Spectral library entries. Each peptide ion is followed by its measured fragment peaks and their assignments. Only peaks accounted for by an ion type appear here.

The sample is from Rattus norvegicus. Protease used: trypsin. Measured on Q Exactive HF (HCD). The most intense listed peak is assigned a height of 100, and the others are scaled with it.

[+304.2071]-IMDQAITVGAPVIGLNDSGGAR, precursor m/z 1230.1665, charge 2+
158.092; 8 y1-NH3 / 169.134; 13 int. PV-CO / 175.119; 28 y1 / 197.129; 9 int. PV / 202.082; 6 int. SGG / 226.119; 5 int. GAP /
303.177; 5 y3 / 305.214; 46 intact tag / 325.187; 6 int. VGAP / 343.172; 6 y4-NH3 / 360.199; 7 y4 / 367.233; 5 int. PVIG /
390.303; 50 a1 / 418.298; 85 b1 / 430.205; 5 y5-NH3 / 446.170; 5 int. MDQA / 447.231; 100 y5 / 549.339; 19 b2 /
562.257; 5 y6 / 659.273; 9 y7-NH3 / 664.366; 65 b3 / 676.301; 6 y7 / 764.428; 11 a4 / 792.425; 47 b4 /
835.465; 10 a5 / 846.407; 14 y9 / 863.462; 51 b5 / 948.550; 5 a6 / 959.489; 8 y10 / 976.546; 18 b6 /
1059.582; 13 b7-H2O / 1077.591; 5 b7 / 1155.610; 29 y12 / 1226.644; 6 y13 / 1283.671; 26 y14 / 1382.733; 7 y15 /
1483.786; 15 y16 / 1667.909; 5 y18 / 1778.931; 5 y19-NH3 / 1795.954; 7 y19
Conf.: 99%